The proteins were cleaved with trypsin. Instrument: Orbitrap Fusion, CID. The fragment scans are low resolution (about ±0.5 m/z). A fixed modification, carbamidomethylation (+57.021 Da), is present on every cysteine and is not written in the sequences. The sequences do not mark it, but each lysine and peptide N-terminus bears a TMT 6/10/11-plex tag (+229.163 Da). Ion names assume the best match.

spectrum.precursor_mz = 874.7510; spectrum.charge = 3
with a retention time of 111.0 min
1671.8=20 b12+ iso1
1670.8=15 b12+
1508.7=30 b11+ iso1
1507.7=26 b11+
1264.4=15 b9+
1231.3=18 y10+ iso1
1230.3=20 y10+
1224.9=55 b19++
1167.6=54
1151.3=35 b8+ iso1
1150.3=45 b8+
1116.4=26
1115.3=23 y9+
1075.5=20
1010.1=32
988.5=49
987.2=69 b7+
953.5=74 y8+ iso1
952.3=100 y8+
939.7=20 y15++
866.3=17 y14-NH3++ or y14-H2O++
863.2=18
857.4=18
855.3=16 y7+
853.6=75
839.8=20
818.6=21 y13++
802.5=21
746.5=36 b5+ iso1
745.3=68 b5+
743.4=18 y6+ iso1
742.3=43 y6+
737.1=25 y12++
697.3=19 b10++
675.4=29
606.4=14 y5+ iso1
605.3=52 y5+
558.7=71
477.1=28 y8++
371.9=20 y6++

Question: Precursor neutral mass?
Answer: 2621.231 Da. Working: subtract the proton mass 1.00728 from the m/z, then multiply by 3.

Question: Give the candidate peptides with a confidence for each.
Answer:
- PTMADELYNQDYPIHSVEDR: 0.99

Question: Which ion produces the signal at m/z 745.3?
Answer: Ion: b5+. m/z: 745.3. Corresponds to the first 5 residues (PTMAD), charge 1+.